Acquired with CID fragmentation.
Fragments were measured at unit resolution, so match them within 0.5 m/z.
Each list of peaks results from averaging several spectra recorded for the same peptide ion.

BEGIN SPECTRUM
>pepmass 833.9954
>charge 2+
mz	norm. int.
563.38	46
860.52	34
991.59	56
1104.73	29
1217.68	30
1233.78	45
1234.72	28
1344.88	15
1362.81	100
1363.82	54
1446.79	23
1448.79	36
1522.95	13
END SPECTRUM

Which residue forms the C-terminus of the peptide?
K, lysine.

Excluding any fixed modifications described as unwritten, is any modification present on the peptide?
Yes, record an iTRAQ 8-plex tag on the N-terminus and an iTRAQ 8-plex tag on K9.

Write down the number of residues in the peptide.
9 amino acid residues.

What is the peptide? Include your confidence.
[iTRAQ8plex]-EEIIANLEK[iTRAQ8plex] - 0.99

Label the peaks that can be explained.
563.38 (b2), 860.52 (b5), 991.59 (y6), 1104.73 (y7), 1233.78 (y8), 1234.72 (y8 iso1)

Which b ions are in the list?
b2 and b5.

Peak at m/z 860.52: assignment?
That's b5 at m/z 860.52, in other words the first 5 residues (EEIIA), charge 1+.